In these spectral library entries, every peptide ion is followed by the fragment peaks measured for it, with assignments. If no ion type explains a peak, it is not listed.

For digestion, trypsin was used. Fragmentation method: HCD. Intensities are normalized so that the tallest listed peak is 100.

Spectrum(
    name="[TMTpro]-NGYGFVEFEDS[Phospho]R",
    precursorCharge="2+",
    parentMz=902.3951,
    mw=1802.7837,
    mz=np.array([120.080, 175.118, 244.139, 305.212, 342.115, 359.165, 419.254, 476.275, 611.343, 635.274, 639.338, 696.358, 764.316, 815.430, 843.425, 853.404, 942.492, 1067.470, 1071.534, 1218.604, 1230.532, 1287.552, 1347.637, 1462.666]),
    intensity=np.array([2, 4, 6, 4, 2, 5, 5, 2, 2, 6, 2, 4, 1, 2, 7, 100, 4, 4, 8, 2, 2, 5, 2, 4]),
    annotation=["imm F", "y1+", "y2-H3PO4+", "whole tag", "y2+", "y3-H3PO4+", "b1+", "b2+", "a3+", "y5-H3PO4+", "b3+", "b4+", "y6-H3PO4+", "a5+", "b5+", "p-H3PO4++", "b6+", "y9-H3PO4+", "b7+", "b8+", "y10-H3PO4+", "y11-H3PO4+", "b9+", "b10+"]
)
Certainty: 0.99

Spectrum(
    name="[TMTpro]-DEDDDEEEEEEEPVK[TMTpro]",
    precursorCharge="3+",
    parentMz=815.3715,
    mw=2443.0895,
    mz=np.array([102.055, 169.133, 197.128, 231.097, 241.081, 245.076, 259.092, 305.213, 324.223, 370.124, 388.134, 420.240, 451.319, 549.283, 550.387, 647.439, 664.309, 758.471, 776.481, 779.336, 876.352, 894.362, 905.524, 995.409, 1005.393, 1023.404, 1034.565, 1124.450, 1134.436, 1152.445, 1253.493, 1263.476, 1281.487, 1410.529, 1539.571, 1797.657]),
    intensity=np.array([20, 9, 3, 7, 35, 4, 36, 7, 18, 12, 8, 8, 61, 6, 18, 100, 11, 9, 8, 19, 3, 37, 5, 4, 3, 43, 3, 4, 4, 39, 3, 3, 23, 13, 4, 2]),
    annotation=["imm E", "internal PV-CO", "internal PV", "internal EE-CO", "internal EE-H2O", "internal ED", "internal EE", "whole tag", "y3++", "internal EEE-H2O", "internal EEE", "b1+", "y1+", "b2+", "y2+", "y3+", "b3+", "y4-H2O+", "y4+", "b4+", "b5-H2O+", "b5+", "y5+", "a6+", "b6-H2O+", "b6+", "y6+", "a7+", "b7-H2O+", "b7+", "a8+", "b8-H2O+", "b8+", "b9+", "b10+", "b12+"]
)
Certainty: 0.99